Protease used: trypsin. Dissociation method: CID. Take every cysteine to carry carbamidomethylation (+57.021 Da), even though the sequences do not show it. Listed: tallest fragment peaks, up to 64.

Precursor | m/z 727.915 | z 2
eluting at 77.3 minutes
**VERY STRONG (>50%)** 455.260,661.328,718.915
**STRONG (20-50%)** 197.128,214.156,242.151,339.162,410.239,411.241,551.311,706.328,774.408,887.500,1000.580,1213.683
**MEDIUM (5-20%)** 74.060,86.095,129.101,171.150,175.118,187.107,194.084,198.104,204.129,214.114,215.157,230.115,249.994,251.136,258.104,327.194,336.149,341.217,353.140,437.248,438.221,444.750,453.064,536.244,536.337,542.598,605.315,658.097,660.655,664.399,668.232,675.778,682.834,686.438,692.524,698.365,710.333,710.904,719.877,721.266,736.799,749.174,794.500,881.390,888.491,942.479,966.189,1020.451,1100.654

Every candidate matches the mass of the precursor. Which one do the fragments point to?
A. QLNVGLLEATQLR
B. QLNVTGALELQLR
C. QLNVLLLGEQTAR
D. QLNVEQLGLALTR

Pick C, QLNVLLLGEQTAR.

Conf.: fairly confident
Peak identities:
  74.060 imm(T)
  86.095 imm(L/I)
  175.118 y(1)
  214.156 a(2)
  230.115 internal QT
  242.151 b(2)
  339.162 b(3)-NH3
  437.248 b(4)-H2O
  455.260 b(4)
  551.311 b(5)-NH3
  661.328 y(6)
  664.399 b(6)-NH3
  718.915 prec-H2O^2+
  774.408 y(7)
  794.500 b(7)
  887.500 y(8)
  1000.580 y(9)
  1213.683 y(11)